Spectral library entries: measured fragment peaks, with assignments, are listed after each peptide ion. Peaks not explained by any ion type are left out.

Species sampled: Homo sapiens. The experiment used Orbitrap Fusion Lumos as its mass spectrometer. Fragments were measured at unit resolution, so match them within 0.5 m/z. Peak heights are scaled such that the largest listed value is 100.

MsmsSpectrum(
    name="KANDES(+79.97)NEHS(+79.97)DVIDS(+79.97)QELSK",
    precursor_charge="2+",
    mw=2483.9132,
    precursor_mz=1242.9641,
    data=[(129.2, 49, "y1-H2O"), (314.3, 46, "b3"), (347.3, 49, "y3"), (429.3, 85, "b4"), (476.3, 41, "y4"), (673.4, 69, "y6-H3PO4"), (741.5, 26, "b7-H3PO4"), (771.3, 67, "y6"), (788.4, 100, "y7-H3PO4"), (886.5, 34, "y7"), (901.5, 50, "y8-H3PO4"), (1007.5, 32, "b9-H3PO4"), (1020.0, 33, "y16-H2O++"), (1029.2, 27, "y16++"), (1037.5, 25, "y17-H3PO4++"), (1094.7, 36, "y18-H3PO4++"), (1194.0, 90, "precursor-H3PO4++")]
)
How sure: 0.95